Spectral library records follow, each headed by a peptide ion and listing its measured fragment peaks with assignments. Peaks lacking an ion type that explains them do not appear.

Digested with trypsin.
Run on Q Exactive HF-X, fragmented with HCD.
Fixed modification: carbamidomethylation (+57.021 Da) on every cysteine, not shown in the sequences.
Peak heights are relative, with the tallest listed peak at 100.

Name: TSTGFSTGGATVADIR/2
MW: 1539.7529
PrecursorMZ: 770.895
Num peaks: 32
120.083 25 F immonium
159.079 5 internal TG
161.094 9 a2
171.079 9 b2-H2O
175.121 15 y1
189.090 13 b2
272.128 13 b3-H2O
288.136 4 internal TGF-H2O
288.207 88 y2
306.149 11 internal TGF
329.150 20 b4-H2O
347.161 9 b4
393.182 8 internal STGF
403.237 8 y3
466.236 15 a5
474.273 17 y4
476.221 15 b5-H2O
494.232 7 b5
573.345 10 y5
667.847 7 y14-H2O++
674.391 20 y6
676.852 4 y14++
745.430 11 y7
761.885 8 prec-H2O++
802.452 27 y8
859.474 77 y9
960.523 58 y10
1029.556 6 y11-H2O
1047.557 100 y11
1194.627 19 y12
1251.651 22 y13
1352.707 5 y14
Confidence: near certain, 99%

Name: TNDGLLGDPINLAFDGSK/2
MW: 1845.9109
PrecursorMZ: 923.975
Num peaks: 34
120.082 8 F immonium
129.104 7 y1-H2O
147.114 8 y1
157.136 12 internal LA-CO
185.131 19 internal LA
198.090 7 b2-H2O
216.101 18 b2
286.144 23 internal DGL
287.103 9 internal NDG
291.170 14 y3
331.129 15 b3
370.141 7 b4-H2O
371.124 17 b4-NH3
388.151 26 b4
400.186 9 internal NDGL
406.198 14 y4
473.242 28 a5
483.225 21 b5-H2O
484.208 19 b5-NH3
501.236 30 b5
553.269 22 y5
586.328 11 a6
596.312 15 b6-H2O
597.299 13 b6-NH3
614.324 9 b6
624.307 25 y6
737.390 11 y7
786.370 8 b8
851.436 17 y8
1061.576 100 y10
1176.603 19 y11
1223.637 17 b12
1233.626 89 y12
1346.713 50 y13
Confidence: near certain, 99%

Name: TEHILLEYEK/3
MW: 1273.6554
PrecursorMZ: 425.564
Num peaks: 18
102.057 33 E immonium
110.073 31 H immonium
129.104 83 y1-H2O
130.088 55 y1-NH3
136.077 36 Y immonium
147.115 100 y1
258.148 53 y2-H2O
276.159 42 y2
350.150 15 b3-H2O
368.161 65 b3
439.224 34 y3
453.251 12 a4
463.236 13 b4-H2O
481.247 51 b4
550.256 29 y4-H2O
568.268 38 y4
594.332 33 b5
681.354 27 y5
Confidence: near certain, 99%